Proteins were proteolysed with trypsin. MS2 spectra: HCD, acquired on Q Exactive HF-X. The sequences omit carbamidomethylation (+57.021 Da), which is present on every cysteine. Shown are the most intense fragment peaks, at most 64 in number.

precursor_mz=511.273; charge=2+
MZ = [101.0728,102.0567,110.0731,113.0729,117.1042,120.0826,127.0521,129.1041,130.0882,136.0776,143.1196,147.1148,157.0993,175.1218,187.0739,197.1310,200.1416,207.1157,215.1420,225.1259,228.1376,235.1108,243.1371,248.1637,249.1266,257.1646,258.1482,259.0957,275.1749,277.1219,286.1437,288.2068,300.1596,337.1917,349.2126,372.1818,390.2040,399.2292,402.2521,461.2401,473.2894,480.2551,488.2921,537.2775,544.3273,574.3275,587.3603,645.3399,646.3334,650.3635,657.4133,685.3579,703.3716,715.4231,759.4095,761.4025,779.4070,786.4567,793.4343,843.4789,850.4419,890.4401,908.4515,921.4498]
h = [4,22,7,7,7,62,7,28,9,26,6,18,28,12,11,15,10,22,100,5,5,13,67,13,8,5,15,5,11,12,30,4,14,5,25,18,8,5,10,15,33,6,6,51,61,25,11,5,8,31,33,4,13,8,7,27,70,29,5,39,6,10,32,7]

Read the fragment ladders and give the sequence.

Taking the precursor at m/z 511.273 with its charge of 2+, we get a neutral mass of 1020.531 Da.

Beginning at water plus a proton (19.018), read the y ions from the C-terminus:
y1 147.1148: +128.0970 = K
y2 248.1637: +101.0489 = T
y3 349.2126: +101.0489 = T
y4 480.2551: +131.0425 = M
y5 537.2775: +57.0224 = G
y6 650.3635: +113.0860 = L/I
y7 779.4070: +129.0435 = E
y8 908.4515: +129.0445 = E
What remains between the final y ion and the whole peptide (MH+)? 113.09 = L/I

Series: b; read from: N-terminus; start: a proton (1.007):
b2 243.1371: +242.1298 = a gap, perhaps E + L/I, or K + N
b3 372.1818: +129.0447 = E

The peptide assignment is LEEIGMTTK, for which the calculated mass is 1020.516 Da. Note that the steps do not separate L from I.

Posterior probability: 99%
Annotated peaks: [(147.11, "y1"), (248.16, "y2"), (349.21, "y3"), (480.26, "y4"), (537.28, "y5"), (650.36, "y6"), (779.41, "y7"), (390.20, "y7 2+"), (908.45, "y8"), (243.14, "b2"), (372.18, "b3"), (129.10, "y1-H2O"), (130.09, "y1-NH3"), (761.40, "y7-H2O"), (890.44, "y8-H2O"), (225.13, "b2-H2O"), (215.14, "a2"), (300.16, "internal EIG"), (102.06, "imm. E")]
Probable co-eluting peptide: GDFELADQK, 2+, precursor 511.75. Ions: y2 275.17, y4 461.24, y5 574.33, y6 703.37, y7 850.44